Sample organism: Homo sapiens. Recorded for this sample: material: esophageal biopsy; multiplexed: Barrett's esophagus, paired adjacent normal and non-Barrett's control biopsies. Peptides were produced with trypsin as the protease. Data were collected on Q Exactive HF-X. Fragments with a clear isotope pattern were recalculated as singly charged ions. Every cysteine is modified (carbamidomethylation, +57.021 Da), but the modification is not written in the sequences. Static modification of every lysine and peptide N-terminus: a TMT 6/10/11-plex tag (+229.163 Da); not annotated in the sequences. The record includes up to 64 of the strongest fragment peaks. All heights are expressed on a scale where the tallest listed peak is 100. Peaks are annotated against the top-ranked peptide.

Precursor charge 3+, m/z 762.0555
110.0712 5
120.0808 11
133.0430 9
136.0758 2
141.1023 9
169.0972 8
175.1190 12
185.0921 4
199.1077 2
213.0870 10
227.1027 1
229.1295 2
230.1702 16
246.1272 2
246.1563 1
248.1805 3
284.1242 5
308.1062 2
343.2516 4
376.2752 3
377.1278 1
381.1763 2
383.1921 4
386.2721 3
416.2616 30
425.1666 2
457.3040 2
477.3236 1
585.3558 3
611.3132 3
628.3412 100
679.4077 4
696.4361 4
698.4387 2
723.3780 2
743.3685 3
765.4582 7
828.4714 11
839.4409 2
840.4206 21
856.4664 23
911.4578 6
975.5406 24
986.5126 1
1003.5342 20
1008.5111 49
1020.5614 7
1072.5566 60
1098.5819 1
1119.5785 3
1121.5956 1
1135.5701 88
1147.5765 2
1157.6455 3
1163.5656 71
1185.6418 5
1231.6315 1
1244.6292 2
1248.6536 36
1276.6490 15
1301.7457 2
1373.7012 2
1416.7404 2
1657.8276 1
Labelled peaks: 628.3412 y6, 1135.5701 a8, 1163.5656 b8, 1008.5111 y10, 1248.6536 a9, 416.2616 y4, 975.5406 a7, 856.4664 b6, 840.4206 y8, 1003.5342 b7, 230.1702 intact tag, 1276.6490 b9, 175.1190 y1, 828.4714 a6, 120.0808 imm. F, 213.0870 internal PD, 141.1023 internal AP-CO, 133.0430 imm. C(cam), 169.0972 internal AP, 911.4578 y9, 284.1242 internal APD, 696.4361 b5, 679.4077 b5-NH3, 185.0921 internal PD-CO, 383.1921 internal PDAV, 386.2721 b1, 611.3132 y6-NH3, 743.3685 y7, 381.1763 internal PAPD, 1373.7012 b10, 229.1295 y2-NH3, 457.3040 b2, 308.1062 internal CF, 839.4409 b6-NH3, 425.1666 internal PDPD, 246.1563 y2, 1121.5956 y11, 986.5126 b7-NH3
Suggested sequence: RAPAACFCIPAPDPDAVAR [0.99]
Mods: only the fixed ones; Chemical formula: C96[13C]4H159N28[15N]O28S2; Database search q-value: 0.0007; Source protein: Envoplakin (EVPL, Q92817)